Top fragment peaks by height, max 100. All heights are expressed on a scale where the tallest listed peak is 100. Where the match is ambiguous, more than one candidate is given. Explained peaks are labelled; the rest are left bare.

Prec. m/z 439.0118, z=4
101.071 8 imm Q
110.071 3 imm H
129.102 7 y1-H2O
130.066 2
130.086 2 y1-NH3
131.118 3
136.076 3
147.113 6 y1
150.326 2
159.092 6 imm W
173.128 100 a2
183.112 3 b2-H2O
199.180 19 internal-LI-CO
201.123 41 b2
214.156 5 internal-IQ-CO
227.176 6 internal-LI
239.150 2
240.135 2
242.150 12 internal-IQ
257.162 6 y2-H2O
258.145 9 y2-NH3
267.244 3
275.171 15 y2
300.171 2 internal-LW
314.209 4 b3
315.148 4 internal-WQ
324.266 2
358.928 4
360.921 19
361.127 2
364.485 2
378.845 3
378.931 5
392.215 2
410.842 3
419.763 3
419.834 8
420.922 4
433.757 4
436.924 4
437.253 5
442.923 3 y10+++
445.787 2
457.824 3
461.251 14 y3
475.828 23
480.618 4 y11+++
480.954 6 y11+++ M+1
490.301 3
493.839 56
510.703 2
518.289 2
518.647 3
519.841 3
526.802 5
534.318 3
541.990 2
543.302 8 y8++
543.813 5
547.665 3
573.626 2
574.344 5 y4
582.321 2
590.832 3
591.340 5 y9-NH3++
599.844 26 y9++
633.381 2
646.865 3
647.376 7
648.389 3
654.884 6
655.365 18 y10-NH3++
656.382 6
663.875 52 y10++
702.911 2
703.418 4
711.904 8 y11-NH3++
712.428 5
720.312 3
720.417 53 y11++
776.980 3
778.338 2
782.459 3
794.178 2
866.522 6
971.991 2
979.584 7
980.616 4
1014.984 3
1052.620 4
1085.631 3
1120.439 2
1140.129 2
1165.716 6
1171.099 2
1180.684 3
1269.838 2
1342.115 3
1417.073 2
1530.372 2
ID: ISLIQIFRAHLWQK (prob. 99%)
Mods: none; Elemental formula: C84H133N23O18; Calculated monoisotopic mass: 1752.0199 Da; Precursor error: -1.0 ppm; Explained intensity: 60%; Backbone bonds with an ion: 9 of 13; Taxon: Homo sapiens; Stretches of unproven order: I1-S2, F7-H10

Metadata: Sample species: Homo sapiens. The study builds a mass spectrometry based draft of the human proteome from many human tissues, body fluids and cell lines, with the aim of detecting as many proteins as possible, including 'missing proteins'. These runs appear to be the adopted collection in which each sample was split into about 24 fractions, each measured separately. The peptides result from digestion with trypsin. The technique used to fragment the peptides was HCD.